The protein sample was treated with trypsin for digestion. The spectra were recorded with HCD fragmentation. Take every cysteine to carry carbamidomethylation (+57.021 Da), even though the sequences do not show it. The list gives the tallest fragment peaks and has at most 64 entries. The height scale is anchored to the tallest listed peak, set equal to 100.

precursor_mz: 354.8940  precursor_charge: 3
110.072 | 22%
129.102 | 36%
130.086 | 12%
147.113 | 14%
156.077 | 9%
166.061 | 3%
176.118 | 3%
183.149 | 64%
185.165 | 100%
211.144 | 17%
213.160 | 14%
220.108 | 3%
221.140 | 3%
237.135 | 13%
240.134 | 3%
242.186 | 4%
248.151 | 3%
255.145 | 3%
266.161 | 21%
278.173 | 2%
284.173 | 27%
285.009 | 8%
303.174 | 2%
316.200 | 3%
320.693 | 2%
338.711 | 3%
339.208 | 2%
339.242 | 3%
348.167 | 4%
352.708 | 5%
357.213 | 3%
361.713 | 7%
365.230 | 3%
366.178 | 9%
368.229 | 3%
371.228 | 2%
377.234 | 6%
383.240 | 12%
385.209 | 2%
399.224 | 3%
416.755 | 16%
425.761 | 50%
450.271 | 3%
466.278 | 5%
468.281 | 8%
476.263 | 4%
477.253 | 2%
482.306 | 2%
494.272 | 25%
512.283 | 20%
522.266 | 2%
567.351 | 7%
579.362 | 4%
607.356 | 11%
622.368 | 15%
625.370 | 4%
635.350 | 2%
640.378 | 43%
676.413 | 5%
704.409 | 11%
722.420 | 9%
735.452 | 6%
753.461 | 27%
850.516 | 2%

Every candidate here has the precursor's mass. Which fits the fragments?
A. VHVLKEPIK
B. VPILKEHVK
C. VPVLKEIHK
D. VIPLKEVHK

Option D: VIPLKEVHK.

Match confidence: 0.99
Ion assignments: 110.072 = Imm-H | 129.102 = y1-18 | 130.086 = y1-17 | 147.113 = y1 | 183.149 = IP-28 internal | 185.165 = a2 | 211.144 = IP internal | 213.160 = b2 | 237.135 = VH internal | 242.186 = LK internal | 266.161 = y2-18 | 284.173 = y2 | 320.693 = y5^2 | 339.242 = PLK internal | 348.167 = EVH-18 internal | 357.213 = KEV internal | 365.230 = y3-18 | 366.178 = EVH internal | 368.229 = y6-18^2 | 371.228 = LKE internal | 377.234 = y6^2 | 383.240 = y3 | 416.755 = y7-18^2 | 425.761 = y7^2 | 450.271 = b8-17^2 | 468.281 = PLKE internal | 482.306 = y8^2 | 494.272 = y4-18 | 512.283 = y4 | 567.351 = PLKEV internal | 622.368 = y5-18 | 640.378 = y5 | 704.409 = PLKEVH internal | 735.452 = y6-18 | 753.461 = y6 | 850.516 = y7